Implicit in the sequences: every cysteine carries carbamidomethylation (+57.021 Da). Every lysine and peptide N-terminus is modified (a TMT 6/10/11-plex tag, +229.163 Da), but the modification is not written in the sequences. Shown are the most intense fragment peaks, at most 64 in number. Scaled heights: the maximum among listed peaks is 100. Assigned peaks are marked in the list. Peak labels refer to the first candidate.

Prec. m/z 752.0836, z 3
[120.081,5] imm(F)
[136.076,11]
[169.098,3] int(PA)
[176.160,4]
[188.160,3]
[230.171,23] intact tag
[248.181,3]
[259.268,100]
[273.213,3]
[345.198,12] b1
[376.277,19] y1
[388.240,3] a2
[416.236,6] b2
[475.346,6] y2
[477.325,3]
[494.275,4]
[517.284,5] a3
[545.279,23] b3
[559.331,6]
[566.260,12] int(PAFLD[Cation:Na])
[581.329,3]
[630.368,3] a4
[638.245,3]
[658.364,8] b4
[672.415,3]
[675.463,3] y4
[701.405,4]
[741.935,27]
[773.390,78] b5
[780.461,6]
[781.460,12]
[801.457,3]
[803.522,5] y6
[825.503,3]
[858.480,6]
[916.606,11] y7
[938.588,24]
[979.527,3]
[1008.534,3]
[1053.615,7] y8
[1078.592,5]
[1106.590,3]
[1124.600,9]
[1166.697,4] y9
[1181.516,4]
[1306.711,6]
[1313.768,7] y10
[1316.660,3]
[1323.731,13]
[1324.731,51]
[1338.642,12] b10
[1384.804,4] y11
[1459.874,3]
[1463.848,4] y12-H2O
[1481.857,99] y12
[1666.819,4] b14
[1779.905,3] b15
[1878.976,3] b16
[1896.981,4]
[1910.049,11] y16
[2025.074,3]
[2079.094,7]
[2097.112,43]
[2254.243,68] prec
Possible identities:
1) DAEIDPAFLDIGASLVK, carrying a sodium ion in place of a proton (+21.982 Da) at an undetermined site: 0.90
Source protein: Uncharacterized protein YugN (yugN, O05246)
Organism: Bacillus subtilis

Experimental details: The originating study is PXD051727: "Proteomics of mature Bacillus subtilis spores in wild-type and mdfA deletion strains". Source organism: Bacillus subtilis PY79. Conditions of this sample: strain: PY79; material: mature spores; extract: high pH reversed-phase peptide fraction; fraction: 4. Peptides were generated by digestion with trypsin. Acquisition instrument: Orbitrap Fusion.